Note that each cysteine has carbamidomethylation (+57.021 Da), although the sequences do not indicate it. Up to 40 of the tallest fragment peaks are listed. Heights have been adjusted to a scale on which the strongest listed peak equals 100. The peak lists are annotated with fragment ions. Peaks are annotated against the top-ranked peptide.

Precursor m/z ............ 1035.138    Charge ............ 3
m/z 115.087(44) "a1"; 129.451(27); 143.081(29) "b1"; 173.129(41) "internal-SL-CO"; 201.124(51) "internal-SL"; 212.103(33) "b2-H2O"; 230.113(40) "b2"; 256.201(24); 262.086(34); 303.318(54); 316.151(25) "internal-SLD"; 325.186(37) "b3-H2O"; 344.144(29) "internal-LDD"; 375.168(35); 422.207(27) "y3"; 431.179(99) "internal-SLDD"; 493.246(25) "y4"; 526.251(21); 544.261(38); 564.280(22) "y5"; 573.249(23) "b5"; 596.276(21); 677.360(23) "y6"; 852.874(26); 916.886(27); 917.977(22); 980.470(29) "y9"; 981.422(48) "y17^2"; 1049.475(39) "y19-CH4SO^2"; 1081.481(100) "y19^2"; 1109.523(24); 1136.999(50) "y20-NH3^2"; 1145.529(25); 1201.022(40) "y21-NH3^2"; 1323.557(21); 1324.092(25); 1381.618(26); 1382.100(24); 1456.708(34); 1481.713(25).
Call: (carb)-VSLDDLQQSIEEDEDHVQSTDIAAM(ox)QK (35%); alternatively something else (65%)

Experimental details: Digestion protease: trypsin. The fragmentation method was HCD.